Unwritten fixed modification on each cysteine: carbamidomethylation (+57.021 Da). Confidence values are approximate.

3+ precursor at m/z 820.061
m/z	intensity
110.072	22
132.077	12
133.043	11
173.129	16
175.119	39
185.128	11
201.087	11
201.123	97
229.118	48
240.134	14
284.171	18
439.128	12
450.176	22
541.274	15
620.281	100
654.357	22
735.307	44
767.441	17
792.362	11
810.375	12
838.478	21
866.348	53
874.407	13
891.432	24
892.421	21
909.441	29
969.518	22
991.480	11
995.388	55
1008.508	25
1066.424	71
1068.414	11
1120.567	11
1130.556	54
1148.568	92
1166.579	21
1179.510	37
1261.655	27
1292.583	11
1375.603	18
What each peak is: 175.119: y1 +R, 450.176: y3 +CD, 620.281: y5 +GL, 735.307: y6 +D, 866.348: y7 +M, 995.388: y8 +E, 1066.424: y9 +A, 1179.510: y10 +L, 1292.583: y11 +L, 810.375: b7, 909.441: b8 +V, 1008.508: b9 +V, 1166.579: b11 +GT, 792.362: b7-H2O, 891.432: b8-H2O, 892.421: b8-NH3, 991.480: b9-NH3, 1148.568: b11-H2O, 1261.655: b12-H2O, 185.128: int LA, 201.087: int AE, 110.072: immonium H, 133.043: immonium C(cam)
Assignment: QEQVHTSVVGTLLAEMDGLCDR
Certainty: very high, 99%
Calculated mass: 2457.1628 Da | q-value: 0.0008

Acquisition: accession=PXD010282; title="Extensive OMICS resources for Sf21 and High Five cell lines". Organisms in this study: Spodoptera frugiperda and Trichoplusia ni. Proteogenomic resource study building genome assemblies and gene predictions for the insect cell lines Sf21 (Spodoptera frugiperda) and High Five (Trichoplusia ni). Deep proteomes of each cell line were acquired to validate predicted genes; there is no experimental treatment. Sample conditions: strain: Sf21; material: cells; extract: tryptic peptides, high pH reversed-phase prefractionated; method: MaxQuant Andromeda peak list, HCD FTMS. Proteolysis: trypsin. The peak lists were processed by MaxQuant, which moves fragments of known charge to their 1+ m/z.